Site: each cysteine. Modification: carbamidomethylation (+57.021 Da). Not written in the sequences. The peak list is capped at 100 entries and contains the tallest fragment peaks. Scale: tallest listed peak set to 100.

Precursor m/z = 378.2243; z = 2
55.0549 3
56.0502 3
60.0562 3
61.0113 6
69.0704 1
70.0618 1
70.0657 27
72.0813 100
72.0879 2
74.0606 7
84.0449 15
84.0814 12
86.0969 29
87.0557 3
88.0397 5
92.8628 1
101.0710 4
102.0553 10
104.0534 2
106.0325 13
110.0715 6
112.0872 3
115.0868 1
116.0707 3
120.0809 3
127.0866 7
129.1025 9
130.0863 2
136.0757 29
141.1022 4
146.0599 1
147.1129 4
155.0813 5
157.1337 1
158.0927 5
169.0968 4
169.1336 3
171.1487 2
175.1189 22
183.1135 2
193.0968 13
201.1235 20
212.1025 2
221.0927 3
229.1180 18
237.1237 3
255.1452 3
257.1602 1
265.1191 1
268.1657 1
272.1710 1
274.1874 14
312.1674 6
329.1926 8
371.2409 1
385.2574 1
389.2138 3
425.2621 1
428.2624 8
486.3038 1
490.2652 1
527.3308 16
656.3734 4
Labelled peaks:
y1	175.1189
y2	272.1710
y3	329.1926
y4	428.2624
y5	527.3308
y6	656.3734
b2	229.1180
y1-NH3	158.0927
y2-NH3	255.1452
y3-NH3	312.1674
a2	201.1235
int(GP-CO)	127.0866
int(GP)	155.0813
Imm-P	70.0657
Imm-V	72.0813
Imm-E-H2O	84.0449
Imm-E	102.0553
Imm-R-NH3	112.0872
Top hit: VEVVGPR
Match probability: 99%
Chemical formula: C33H58N10O10
Theoretical neutral mass: 754.4337 Da
Share of listed intensity explained: 56%
Cleavages seen: 6 of 6
Measured neutral mass: 754.434 Da

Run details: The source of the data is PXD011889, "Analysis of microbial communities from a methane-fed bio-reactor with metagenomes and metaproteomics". Urea lysis with sonication, reduction/alkylation, two-step trypsin digestion, high-pH reverse-phase fractionation pooled into four fractions; nanoLC (EASY-nLC 1000) C18 gradient, NSI, Q Exactive Plus data-dependent MS/MS (top 20). Sample conditions: organism: bioreactor microbial community (Methylocystis, Pseudoxanthomonas, Meiothermus); treatment: methane with selenate as electron acceptor. Digestion protease: trypsin. Which instrument and fragmentation? Q Exactive Plus and HCD.